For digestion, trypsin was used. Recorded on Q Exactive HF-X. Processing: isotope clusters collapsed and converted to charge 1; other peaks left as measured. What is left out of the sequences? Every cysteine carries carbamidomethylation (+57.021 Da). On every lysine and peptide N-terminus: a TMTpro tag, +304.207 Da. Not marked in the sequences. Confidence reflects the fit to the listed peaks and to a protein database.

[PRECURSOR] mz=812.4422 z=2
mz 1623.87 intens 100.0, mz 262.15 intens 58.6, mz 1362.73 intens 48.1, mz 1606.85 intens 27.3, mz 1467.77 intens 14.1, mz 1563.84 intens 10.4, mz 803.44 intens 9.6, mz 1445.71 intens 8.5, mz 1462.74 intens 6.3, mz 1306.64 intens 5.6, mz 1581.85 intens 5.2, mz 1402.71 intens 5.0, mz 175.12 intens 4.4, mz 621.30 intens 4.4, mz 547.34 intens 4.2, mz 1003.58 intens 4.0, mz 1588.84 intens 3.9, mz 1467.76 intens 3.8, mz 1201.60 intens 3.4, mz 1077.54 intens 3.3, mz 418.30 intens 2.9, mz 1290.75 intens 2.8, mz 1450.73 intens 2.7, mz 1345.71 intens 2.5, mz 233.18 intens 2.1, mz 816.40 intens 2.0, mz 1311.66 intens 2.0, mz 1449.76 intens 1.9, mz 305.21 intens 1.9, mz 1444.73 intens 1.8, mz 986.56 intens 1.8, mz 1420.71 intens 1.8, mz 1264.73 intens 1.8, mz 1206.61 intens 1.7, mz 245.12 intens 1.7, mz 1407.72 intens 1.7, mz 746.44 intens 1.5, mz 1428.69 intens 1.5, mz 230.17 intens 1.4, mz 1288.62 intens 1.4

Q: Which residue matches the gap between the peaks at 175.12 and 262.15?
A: Delta = 87.03; match: serine (S) (residue mass 87.03).

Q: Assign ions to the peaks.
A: y_1 at 175.12; y_2-NH3 at 245.12; y_2 at 262.15; cleaved tag at 305.21; b_1 at 418.30; b_2 at 547.34; y_5 at 621.30; b_4 at 746.44; p-H2O²⁺ at 803.44; b_6-NH3 at 986.56; b_6 at 1003.58; y_9 at 1077.54; b_9-NH3 at 1345.71; b_9 at 1362.73; b_10 at 1449.76; p at 1623.87

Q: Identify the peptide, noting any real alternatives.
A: LEAQTRPFDSR (very strong, 99%)

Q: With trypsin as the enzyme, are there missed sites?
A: Zero.

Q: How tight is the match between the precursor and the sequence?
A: The m/z calculates to 812.4423, so the error is -0.2 ppm.

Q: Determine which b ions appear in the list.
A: b1, b2, b4, b6, b9 and b10.